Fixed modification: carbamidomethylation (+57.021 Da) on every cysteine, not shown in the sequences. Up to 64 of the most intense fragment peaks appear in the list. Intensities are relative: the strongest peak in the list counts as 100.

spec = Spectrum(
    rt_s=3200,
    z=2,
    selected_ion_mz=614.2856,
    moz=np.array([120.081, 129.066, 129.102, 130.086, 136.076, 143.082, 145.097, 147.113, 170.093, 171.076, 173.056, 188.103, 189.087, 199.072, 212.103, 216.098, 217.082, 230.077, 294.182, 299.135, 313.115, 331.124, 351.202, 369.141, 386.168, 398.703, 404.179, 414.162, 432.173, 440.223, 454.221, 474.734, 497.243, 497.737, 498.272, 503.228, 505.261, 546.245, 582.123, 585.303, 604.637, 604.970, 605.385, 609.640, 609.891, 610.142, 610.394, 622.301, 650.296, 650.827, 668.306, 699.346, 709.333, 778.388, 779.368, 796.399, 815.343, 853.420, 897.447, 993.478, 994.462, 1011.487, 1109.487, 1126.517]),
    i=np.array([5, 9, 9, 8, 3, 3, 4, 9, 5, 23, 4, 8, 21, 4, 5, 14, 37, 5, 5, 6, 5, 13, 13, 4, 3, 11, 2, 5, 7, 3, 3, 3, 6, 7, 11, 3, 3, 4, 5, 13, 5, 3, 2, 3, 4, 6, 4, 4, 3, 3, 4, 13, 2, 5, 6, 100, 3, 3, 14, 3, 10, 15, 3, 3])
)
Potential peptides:
* TDNTPNSFGFK, firm, 99%
Chemical formula: C54H78N14O19
Calculated mass: 1226.5568 Da
Error: -0.1 ppm
Explained intensity: 77%
Bonds covered: 10 of 10
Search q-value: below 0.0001
Species: Trichoplusia ni
Precursor neutral mass: 1226.557 Da
Stretches of unproven order: none
Peak annotations: y1 (147.113), y2 (294.182), y3 (351.202), y4 (498.272), y5 (585.303), y6 (699.346), y7 (796.399), y7^2 (398.703), y8 (897.447), y9 (1011.487), y10 (1126.517), b2 (217.082), b3 (331.124), b4 (432.173), y1-18 (129.102), y1-17 (130.086), y7-18 (778.388), y7-17 (779.368), y8-18^2 (440.223), y9-18 (993.478), y9-17 (994.462), y9-18^2 (497.243), y9-17^2 (497.737), y10-17 (1109.487), b2-18 (199.072), b3-18 (313.115), b4-18 (414.162), a2 (189.087), a4 (404.179), int NT-28 (188.103), int PN (212.103), int NT (216.098), int DN (230.077), int PNS (299.135), int PNSFG (503.228), int PNSFGF (650.296), imm(F) (120.081)

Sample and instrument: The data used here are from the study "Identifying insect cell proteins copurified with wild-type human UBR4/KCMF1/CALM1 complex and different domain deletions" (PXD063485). Species sampled: Trichoplusia ni. Digest: trypsin. The measurements used Orbitrap Exploris 480 as the mass spectrometer and HCD for fragmentation.